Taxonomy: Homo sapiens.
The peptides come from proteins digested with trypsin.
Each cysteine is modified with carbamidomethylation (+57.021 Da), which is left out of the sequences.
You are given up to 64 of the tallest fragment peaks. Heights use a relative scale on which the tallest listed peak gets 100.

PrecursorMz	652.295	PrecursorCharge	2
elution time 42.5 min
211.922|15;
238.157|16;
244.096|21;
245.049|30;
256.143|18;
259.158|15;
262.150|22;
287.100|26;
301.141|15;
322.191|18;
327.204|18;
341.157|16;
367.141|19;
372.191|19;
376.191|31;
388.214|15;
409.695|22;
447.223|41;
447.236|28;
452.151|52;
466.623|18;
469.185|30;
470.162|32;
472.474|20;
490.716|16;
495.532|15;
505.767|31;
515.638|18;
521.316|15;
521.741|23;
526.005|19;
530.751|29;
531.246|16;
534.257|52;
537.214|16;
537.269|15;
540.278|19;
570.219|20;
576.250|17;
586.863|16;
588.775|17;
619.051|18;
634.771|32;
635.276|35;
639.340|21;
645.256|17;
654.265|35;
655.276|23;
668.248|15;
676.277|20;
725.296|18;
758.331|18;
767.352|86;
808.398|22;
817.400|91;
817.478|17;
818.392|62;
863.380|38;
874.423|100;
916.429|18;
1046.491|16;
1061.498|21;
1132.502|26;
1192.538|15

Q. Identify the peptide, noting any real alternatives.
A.
  ENWGPWSAGGSR (confidence 99%)

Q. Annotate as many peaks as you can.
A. 262.15 -> y2 | 376.19 -> y4 | 447.24 -> y5 | 534.26 -> y6 | 817.40 -> y8 | 874.42 -> y9 | 530.75 -> y10++ | 244.10 -> b2 | 521.74 -> y10-H2O++ | 469.19 -> b4-H2O | 470.16 -> b4-NH3

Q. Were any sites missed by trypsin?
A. No missed cleavages.

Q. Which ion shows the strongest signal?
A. That's y9 at m/z 874.423, in other words the last 9 residues (GPWSAGGSR), charge 1+.